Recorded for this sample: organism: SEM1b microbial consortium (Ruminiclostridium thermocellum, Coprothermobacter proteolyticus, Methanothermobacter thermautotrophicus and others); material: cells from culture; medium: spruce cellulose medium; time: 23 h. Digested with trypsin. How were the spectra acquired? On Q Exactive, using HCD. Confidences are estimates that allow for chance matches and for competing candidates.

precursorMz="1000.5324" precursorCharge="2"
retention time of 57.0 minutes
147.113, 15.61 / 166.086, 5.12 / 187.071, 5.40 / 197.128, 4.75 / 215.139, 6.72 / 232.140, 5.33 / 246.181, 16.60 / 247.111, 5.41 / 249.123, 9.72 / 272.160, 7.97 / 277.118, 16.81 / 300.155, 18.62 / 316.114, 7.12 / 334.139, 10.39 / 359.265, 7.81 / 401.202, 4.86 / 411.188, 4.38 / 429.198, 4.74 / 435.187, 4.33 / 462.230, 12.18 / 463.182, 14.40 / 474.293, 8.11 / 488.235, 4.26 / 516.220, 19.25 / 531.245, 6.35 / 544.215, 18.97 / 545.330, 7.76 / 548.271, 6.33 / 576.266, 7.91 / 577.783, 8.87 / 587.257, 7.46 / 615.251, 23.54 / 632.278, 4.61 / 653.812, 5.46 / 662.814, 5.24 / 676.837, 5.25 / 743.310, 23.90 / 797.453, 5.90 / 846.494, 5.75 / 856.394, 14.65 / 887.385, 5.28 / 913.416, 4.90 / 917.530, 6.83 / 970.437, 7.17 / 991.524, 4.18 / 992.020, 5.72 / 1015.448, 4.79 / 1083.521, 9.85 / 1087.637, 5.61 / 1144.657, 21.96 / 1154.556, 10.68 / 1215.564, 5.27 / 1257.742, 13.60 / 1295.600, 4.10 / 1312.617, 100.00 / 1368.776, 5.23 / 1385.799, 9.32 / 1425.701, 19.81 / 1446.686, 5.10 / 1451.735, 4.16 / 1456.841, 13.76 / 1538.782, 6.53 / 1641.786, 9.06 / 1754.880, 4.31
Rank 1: DSFGHAQLGGLASTLAN[Deamidated]IVK
Estimated confidence: 99%
PTMs: deamidation on N17 | Chemical formula: C88H142N24O29 | Error: +6.4 ppm | Matched intensity: 56% | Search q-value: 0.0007 | Protein: Pyrophosphate--fructose 6-phosphate 1-phosphotransferase (pfp, A3DCA6) | Neutral mass: 1999.050 Da | Residues the ladder does not order: D1-G4, S13-L15
Ion assignments:
- 743.310: b7
- 615.251: b6
- 1144.657: y12
- 516.220: a5
- 544.215: b5
- 300.155: int(LAN[Deamidated])
- 246.181: y2
- 147.113: y1
- 856.394: b8
- 1456.841: y15
- 1257.742: y13
- 1154.556: b12
- 1083.521: b11
- 1385.799: y14
- 1641.786: b17
- 577.783: b12++
- 474.293: y4
- 272.160: int(LAS)
- 359.265: y3
- 545.330: y5
- 587.257: a6
- 970.437: b10
- 917.530: y9
- 215.139: int(TL)
- 797.453: y16++
- 846.494: y8
- 992.020: prec-NH3++
- 1087.637: y11
- 187.071: int(AN[Deamidated])
- 662.814: b14-H2O++
- 1368.776: y14-NH3
- 913.416: b9
- 401.202: int(TLAN[Deamidated])
- 197.128: int(TL-H2O)
- 1754.880: b18
- 991.524: prec-H2O++